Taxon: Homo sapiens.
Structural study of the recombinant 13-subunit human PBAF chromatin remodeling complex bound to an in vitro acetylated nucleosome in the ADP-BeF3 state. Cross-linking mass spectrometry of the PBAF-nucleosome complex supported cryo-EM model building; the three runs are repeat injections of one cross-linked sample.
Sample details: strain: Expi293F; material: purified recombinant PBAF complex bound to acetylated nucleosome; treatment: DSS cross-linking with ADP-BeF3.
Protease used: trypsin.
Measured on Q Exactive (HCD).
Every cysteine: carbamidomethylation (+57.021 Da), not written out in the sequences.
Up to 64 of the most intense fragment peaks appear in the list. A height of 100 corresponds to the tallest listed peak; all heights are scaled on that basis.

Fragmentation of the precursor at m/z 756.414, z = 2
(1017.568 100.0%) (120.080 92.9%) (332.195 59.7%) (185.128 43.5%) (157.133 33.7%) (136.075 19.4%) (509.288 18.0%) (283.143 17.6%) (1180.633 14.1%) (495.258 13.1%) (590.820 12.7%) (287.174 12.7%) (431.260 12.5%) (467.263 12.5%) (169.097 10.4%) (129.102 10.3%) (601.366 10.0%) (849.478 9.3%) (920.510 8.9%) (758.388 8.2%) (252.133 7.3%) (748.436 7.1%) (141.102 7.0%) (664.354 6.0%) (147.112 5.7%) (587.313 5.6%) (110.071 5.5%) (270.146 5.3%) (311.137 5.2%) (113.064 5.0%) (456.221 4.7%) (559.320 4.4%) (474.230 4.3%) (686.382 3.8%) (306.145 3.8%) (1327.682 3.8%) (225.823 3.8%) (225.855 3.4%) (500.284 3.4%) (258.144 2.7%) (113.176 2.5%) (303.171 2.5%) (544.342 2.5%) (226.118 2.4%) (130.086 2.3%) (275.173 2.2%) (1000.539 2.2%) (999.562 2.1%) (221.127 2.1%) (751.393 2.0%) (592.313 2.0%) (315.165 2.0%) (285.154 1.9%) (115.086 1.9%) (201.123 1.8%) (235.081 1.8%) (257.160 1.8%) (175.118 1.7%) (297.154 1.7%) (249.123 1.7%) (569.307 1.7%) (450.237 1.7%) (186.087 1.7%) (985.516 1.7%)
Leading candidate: ALFYPATFGIVGQK
Probability: 99%
Other possibilities: none
Modified residues: none; Elemental formula: C74H110N16O18; Monoisotopic mass: 1510.8184 Da; Source protein: Actin-related protein 8 (ACTR8, Q9H981); Protein positions: 391-404; Species: Homo sapiens; Neutral mass: 1510.813 Da; Stretches of unproven order: A1-L2
Peak assignments: 120.08 (immonium F) | 129.10 (y1-H2O) | 130.09 (y1-NH3) | 136.08 (immonium Y) | 141.10 (internal PA-CO) | 147.11 (y1) | 157.13 (a2) | 169.10 (internal PA) | 185.13 (b2) | 186.09 (internal GQ) | 221.13 (internal TF-CO) | 249.12 (internal TF) | 252.13 (internal PAT-H2O) | 257.16 (y2-H2O) | 258.14 (y2-NH3) | 270.15 (internal PAT) | 275.17 (y2) | 283.14 (internal FY-CO) | 285.15 (internal VGQ) | 306.15 (internal TFG) | 311.14 (internal FY) | 315.17 (y3-NH3) | 332.20 (b3) | 431.26 (y4) | 467.26 (a4) | 474.23 (internal PATFG) | 495.26 (b4) | 500.28 (y10-H2O++) | 509.29 (y10++) | 544.34 (y5) | 587.31 (internal PATFGI) | 590.82 (y11++) | 592.31 (b5) | 601.37 (y6) | 664.35 (y12++) | 748.44 (y7) | 849.48 (y8) | 920.51 (y9) | 999.56 (y10-H2O) | 1000.54 (y10-NH3) | 1017.57 (y10) | 1180.63 (b11)